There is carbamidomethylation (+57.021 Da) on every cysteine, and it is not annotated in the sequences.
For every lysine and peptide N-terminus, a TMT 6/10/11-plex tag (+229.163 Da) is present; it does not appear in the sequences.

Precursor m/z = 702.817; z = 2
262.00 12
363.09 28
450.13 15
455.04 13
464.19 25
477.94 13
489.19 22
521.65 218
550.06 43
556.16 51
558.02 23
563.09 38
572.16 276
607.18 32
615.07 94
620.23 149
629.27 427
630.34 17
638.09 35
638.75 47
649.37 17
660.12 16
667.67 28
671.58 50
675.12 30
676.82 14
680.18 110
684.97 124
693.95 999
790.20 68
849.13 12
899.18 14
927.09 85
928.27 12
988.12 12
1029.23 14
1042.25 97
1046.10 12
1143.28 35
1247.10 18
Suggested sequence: YYFSHDTNE
Confidence: 99%
Close rivals: none in contention
Modified residues: only the fixed ones
Chemical formula: C61[13C]4H86N13[15N]O21
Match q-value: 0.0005
Protein's organism: Mus musculus
Order taken from the database: Y1-Y2, F3-S4
What each peak is:
mz,ion
262.00,y2
363.09,y3
615.07,y5
556.16,b2
790.20,b4
927.09,b5
464.19,b5 2+
1042.25,b6
521.65,b6 2+
1143.28,b7
572.16,b7 2+
629.27,b8 2+
620.23,b8-H2O 2+
675.12,a3
684.97,y6-NH3 or b3-H2O
693.95,p-H2O 2+
928.27,b5 isotope

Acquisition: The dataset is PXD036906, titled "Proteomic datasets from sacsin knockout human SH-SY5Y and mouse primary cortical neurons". Material from Mus musculus was analysed. Digestion was done with trypsin. Fragmentation used: CID. MS2 resolution: low (0.5 m/z tolerance).